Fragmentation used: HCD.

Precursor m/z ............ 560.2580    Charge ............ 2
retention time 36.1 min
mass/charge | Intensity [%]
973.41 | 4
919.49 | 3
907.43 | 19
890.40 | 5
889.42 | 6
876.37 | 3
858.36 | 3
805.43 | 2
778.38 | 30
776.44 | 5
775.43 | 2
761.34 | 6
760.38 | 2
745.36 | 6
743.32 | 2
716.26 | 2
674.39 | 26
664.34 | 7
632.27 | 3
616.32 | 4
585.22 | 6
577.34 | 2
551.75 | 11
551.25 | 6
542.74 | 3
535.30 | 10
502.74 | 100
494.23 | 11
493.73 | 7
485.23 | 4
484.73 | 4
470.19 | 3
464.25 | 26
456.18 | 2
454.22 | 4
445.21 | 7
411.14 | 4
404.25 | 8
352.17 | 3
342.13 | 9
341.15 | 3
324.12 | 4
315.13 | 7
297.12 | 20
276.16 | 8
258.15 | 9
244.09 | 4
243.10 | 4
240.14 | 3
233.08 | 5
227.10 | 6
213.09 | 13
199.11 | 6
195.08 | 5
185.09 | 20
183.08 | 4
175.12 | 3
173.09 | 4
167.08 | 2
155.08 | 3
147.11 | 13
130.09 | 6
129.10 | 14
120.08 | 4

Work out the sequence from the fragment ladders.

The precursor at m/z 560.2580 with charge 2+ has a neutral mass of 1118.501 Da.

With water plus a proton (19.018) as the starting point, the y ladder from the C-terminus reads:
y1 147.11: +128.09 = K
y2 276.16: +129.05 = E
y3 404.25: +128.09 = K
y4 535.30: +131.05 = M
y5 664.34: +129.04 = E
y6 778.38: +114.04 = N
y7 907.43: +129.05 = E
Remainder from the last y ion to MH+: 212.08 = a gap that may be D + P (this step gives no order)

Stepping through the b ions from the N-terminus, beginning from a proton (1.007):
b2 213.09: +212.08 = a gap that may be D + P (this step gives no order)
b3 342.13: +129.04 = E
b4 456.18: +114.05 = N
b5 585.22: +129.04 = E
b6 716.26: +131.04 = M
b8 973.41: +257.15 = a gap that may be E + K, or R + T (this step gives no order)
MH+ less water exceeds the last b ion by 128.09, corresponding to K

Partial sequence: [gap 212.08]ENEMKEK.

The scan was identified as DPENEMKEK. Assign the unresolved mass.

The gap of 212.08 is DP, calculated 212.080.
The whole peptide comes to 1118.491 Da, against 1118.501 measured.

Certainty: firm
Annotation: {"147.11": "y1", "276.16": "y2", "404.25": "y3", "535.30": "y4", "664.34": "y5", "778.38": "y6", "907.43": "y7", "454.22": "y7++", "502.74": "y8++", "213.09": "b2", "342.13": "b3", "456.18": "b4", "585.22": "b5", "716.26": "b6", "973.41": "b8", "129.10": "y1-H2O", "130.09": "y1-NH3", "258.15": "y2-H2O", "760.38": "y6-H2O", "889.42": "y7-H2O", "890.40": "y7-NH3", "445.21": "y7-H2O++", "493.73": "y8-H2O++", "494.23": "y8-NH3++", "195.08": "b2-H2O", "324.12": "b3-H2O", "185.09": "a2", "551.25": "precursor-H2O++", "551.75": "precursor-NH3++", "199.11": "internal PE-CO", "227.10": "internal PE", "244.09": "internal EN", "341.15": "internal PEN", "470.19": "internal PENE"}